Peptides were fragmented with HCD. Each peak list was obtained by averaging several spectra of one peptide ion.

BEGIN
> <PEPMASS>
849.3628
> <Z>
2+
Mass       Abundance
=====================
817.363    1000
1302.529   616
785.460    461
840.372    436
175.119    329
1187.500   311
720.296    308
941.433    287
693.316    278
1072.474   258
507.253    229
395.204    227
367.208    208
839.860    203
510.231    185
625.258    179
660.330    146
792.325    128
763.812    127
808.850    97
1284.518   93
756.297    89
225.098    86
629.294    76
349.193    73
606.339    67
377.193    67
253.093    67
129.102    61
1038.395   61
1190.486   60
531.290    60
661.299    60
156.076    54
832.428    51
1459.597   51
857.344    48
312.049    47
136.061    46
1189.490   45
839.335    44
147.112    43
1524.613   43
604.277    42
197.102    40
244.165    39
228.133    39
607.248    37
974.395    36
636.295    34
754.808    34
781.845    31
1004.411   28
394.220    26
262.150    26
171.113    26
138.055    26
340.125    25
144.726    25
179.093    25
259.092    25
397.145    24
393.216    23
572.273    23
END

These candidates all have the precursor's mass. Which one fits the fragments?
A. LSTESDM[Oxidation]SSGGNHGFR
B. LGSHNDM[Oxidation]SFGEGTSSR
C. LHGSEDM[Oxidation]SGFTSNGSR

Option B, LGSHNDM[Oxidation]SFGEGTSSR. b and y ions matched to peaks: 1 for A, 8 for B and 3 for C.

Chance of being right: 0.99
Annotation:
175.12 y(1)
262.15 y(2)
507.25 y(5)
636.30 y(6)
693.32 y(7)
1189.49 y(11)
171.11 b(2)
395.20 b(4)
377.19 b(4)-H2O
607.25 b(6)-NH3
1459.60 b(15)-CH4SO
367.21 a(4)
817.36 parent-CH4SO^2
1190.49 y(11)+i